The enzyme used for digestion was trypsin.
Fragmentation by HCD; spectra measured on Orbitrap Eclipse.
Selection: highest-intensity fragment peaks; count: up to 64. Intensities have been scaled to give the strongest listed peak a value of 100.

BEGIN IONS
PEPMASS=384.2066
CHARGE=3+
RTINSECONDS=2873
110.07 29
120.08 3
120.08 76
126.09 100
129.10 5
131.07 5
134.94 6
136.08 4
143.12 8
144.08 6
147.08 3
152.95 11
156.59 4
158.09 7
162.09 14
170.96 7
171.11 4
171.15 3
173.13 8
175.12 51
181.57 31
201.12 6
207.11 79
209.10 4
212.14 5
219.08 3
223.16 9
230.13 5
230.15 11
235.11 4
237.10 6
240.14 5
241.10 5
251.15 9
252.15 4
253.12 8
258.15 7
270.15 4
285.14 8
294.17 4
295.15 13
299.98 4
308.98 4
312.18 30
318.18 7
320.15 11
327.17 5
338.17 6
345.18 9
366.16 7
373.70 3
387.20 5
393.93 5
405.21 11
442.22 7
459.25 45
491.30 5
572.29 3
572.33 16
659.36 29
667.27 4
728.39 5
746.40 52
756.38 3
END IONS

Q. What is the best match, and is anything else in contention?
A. SFK(+42.01)SSLFHR
Confidence: 0.99

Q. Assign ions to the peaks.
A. 110.07 Imm-H | 120.08 Imm-F | 126.09 Imm-K(ac)-NH3 | 143.12 Imm-K(ac) | 156.59 y2^2 | 158.09 y1-NH3 | 173.13 int(SL-CO) | 175.12 y1 | 201.12 int(SL) | 207.11 a2 | 230.13 y3^2 | 230.15 int(K(+42.01)S-CO) | 235.11 b2 | 240.14 int(K(+42.01)S-H2O) | 258.15 int(K(+42.01)S) | 285.14 int(FH) | 294.17 y2-H2O | 295.15 y2-NH3 | 312.18 y2 | 318.18 int(FK(+42.01)) | 327.17 int(K(+42.01)SS-H2O) | 345.18 int(K(+42.01)SS) | 373.70 y6^2 | 387.20 b3-H2O | 405.21 b3 | 442.22 y3-NH3 | 459.25 y3 | 572.33 y4 | 659.36 y5 | 728.39 y6-H2O | 746.40 y6

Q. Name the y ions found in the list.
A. y1, y2, y3, y4, y5 and y6.